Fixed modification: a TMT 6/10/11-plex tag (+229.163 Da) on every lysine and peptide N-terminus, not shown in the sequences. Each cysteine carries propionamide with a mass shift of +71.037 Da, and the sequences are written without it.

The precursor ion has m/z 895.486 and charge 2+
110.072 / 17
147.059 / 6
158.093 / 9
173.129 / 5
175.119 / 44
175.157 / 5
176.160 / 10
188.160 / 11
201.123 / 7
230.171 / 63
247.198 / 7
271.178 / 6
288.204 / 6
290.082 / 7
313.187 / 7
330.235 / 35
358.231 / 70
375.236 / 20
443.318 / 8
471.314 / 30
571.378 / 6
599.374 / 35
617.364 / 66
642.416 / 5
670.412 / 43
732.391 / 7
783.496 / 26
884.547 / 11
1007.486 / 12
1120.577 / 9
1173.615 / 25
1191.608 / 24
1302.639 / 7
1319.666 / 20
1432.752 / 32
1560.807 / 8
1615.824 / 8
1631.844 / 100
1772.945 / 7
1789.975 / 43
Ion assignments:
175.119  y1
288.204  y2
375.236  y3
617.364  y5
732.391  y6
1007.486  y8
1120.577  y9
1191.608  y10
1319.666  y11
1432.752  y12
358.231  b1
471.314  b2
599.374  b3
670.412  b4
783.496  b5
884.547  b6
1173.615  b8
158.093  y1-NH3
271.178  y2-NH3
1302.639  y11-NH3
330.235  a1
443.318  a2
571.378  a3
642.416  a4
1789.975  precursor
173.129  internal SL-CO
201.123  internal SL
290.082  internal CD
313.187  internal LQA
230.171  intact tag
Best hit: QLQALTCDLESLR (confidence 0.99)
Chemical formula: C73[13C]4H133N20[15N]O25S | Share of listed intensity explained: 79% | Backbone bonds with an ion: 11 of 12 | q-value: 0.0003 | Taxon: Mus musculus | Residues the ladder does not order: L9-E10

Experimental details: The sample was obtained from Mus musculus. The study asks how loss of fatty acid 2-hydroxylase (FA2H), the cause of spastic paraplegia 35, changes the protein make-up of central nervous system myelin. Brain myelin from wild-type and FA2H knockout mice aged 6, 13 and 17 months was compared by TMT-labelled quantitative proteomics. Conditions of this sample: material: brain myelin; mixed conditions: wild type and FA2H knockout at 6, 13 and 17 months. For digestion, trypsin was used. The data come from LTQ Orbitrap Velos. Charge deconvolution was applied to those fragments whose charge was readable.